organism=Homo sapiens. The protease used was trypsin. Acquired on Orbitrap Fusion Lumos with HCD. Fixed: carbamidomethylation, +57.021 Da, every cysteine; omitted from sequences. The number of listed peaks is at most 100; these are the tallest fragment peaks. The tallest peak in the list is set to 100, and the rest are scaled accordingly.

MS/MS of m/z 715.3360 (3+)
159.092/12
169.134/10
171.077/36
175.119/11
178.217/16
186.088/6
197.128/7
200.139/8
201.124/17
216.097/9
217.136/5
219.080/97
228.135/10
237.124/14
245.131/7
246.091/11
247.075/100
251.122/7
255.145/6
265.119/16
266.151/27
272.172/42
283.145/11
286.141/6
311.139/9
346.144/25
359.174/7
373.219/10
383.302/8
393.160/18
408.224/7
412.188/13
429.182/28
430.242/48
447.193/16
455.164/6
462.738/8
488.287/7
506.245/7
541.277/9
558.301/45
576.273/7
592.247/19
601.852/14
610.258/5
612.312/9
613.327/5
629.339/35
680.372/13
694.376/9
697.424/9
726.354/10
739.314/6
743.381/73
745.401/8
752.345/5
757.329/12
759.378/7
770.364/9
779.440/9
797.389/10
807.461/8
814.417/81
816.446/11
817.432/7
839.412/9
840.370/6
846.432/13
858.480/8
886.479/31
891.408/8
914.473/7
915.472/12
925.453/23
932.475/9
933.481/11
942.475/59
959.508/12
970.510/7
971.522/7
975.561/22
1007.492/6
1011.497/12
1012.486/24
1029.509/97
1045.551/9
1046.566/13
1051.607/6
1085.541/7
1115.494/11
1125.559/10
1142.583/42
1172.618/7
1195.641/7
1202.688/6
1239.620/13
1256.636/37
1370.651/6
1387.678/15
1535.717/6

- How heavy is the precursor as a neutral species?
  Take the m/z, subtract 1.00728, multiply what remains by 3, and you get 2142.986 Da.

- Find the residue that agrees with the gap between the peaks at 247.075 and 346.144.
  The match is valine (V): gap 99.069, residue mass 99.068.

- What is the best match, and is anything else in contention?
  DMVTYFMNLSQANAQGTPR
Reliability: 0.99

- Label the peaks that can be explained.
  175.12 -> y1; 186.09 -> internal AN; 200.14 -> internal NL-CO; 201.12 -> internal VT; 216.10 -> internal SQ; 219.08 -> a2; 228.14 -> internal NL; 237.12 -> internal TY-CO; 246.09 -> internal MN; 247.08 -> b2; 255.15 -> y2-NH3; 265.12 -> internal TY; 272.17 -> y2; 283.15 -> internal YF-CO; 311.14 -> internal YF; 346.14 -> b3; 359.17 -> internal MNL; 373.22 -> y3; 393.16 -> internal FMN; 412.19 -> internal TYF; 429.18 -> b4-H2O; 430.24 -> y4; 447.19 -> b4; 462.74 -> y9-H2O²⁺; 506.25 -> internal FMNL; 541.28 -> y5-NH3; 558.30 -> y5; 592.25 -> b5-H2O; 610.26 -> b5; 612.31 -> y6-NH3; 629.34 -> y6; 726.35 -> y7-NH3; 739.31 -> b6-H2O; 743.38 -> y7; 757.33 -> b6; 797.39 -> y8-NH3; 814.42 -> y8; 925.45 -> y9-NH3; 942.48 -> y9; 1011.50 -> y10-H2O; 1012.49 -> y10-NH3; 1029.51 -> y10; 1115.49 -> b9; 1125.56 -> y11-NH3; 1239.62 -> y12-NH3; 1256.64 -> y12; 1370.65 -> y13-NH3; 1387.68 -> y13

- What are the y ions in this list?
  y1, y2, y3, y4, y5, y6, y7, y8, y9, y10, y12 and y13.

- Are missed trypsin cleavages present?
  Zero.